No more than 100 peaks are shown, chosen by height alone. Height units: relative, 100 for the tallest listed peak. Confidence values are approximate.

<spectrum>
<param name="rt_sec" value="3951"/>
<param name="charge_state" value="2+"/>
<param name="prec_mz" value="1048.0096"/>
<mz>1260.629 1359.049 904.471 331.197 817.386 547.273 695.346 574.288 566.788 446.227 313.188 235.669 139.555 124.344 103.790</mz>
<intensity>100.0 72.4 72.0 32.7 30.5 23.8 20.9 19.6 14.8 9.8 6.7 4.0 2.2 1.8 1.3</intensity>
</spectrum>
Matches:
#1 IATEM(ox)C(cam)LLDQPFLTDPSK, 90%
Mods: oxidation on M5 and carbamidomethylation on C6 | Theoretical neutral mass: 2094.0013 Da | Error: +1.6 ppm | Matched intensity: 64% | Backbone bonds with an ion: 6 of 17 | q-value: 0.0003 | Observed mass: 2094.005 Da | Stretches of unproven order: I1-L7, D9-Q10, P11-L13, P16-K18
Fragment assignments: 313.188 y3-H2O, 331.197 y3, 446.227 y4, 547.273 y5, 574.288 y10++, 904.471 y8, 1260.629 y11

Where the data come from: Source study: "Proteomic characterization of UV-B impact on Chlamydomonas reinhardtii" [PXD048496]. The sample comes from Chlamydomonas reinhardtii. Sample conditions: material: cells, membrane-enriched pellet; treatment: control (UV-B blocked); time: 16 h; medium: High Salt Medium. Enzyme: trypsin. Instrument | Q Exactive HF.